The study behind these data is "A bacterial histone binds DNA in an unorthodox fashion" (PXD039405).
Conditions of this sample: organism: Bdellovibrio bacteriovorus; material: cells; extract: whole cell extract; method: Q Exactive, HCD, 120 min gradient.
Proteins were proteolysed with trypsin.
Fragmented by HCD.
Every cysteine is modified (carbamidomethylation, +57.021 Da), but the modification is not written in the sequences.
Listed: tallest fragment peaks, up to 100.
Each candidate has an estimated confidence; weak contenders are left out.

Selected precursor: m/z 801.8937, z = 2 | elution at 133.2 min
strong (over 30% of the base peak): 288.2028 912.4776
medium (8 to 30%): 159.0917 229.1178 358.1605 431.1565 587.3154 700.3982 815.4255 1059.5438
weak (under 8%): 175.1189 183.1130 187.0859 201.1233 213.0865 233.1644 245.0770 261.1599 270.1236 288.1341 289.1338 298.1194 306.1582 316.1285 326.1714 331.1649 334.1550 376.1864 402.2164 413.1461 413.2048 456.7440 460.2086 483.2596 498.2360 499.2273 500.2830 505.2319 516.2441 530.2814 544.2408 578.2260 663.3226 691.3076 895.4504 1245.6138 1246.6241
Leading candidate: IDEWFPDLSPDLR (confidence 99%)
Modifications: none; Formula: C74H107N17O23; Matched intensity: 90%; Cleavages seen: 10 of 12; Protein: Ribosomal RNA small subunit methyltransferase G 3 (rsmG3, Q6MGL7)
Explained peaks: immonium W at 159.09 | y1 at 175.12 | a2 at 201.12 | internal PD at 213.09 | b2 at 229.12 | internal DE at 245.08 | internal EW-CO at 288.13 | y2 at 288.20 | internal EW-H2O at 298.12 | internal WF-CO at 306.16 | internal EW at 316.13 | internal PDL at 326.17 | internal WF at 334.16 | b3 at 358.16 | internal DEW-H2O at 413.15 | internal PDLS at 413.20 | internal DEW at 431.16 | y8^2 at 456.74 | y4-NH3 at 483.26 | y4 at 500.28 | a4 at 516.24 | y9^2 at 530.28 | b4 at 544.24 | internal DEWF at 578.23 | y5 at 587.32 | b5 at 691.31 | y6 at 700.40 | y7 at 815.43 | y8-NH3 at 895.45 | y8 at 912.48 | y9 at 1059.54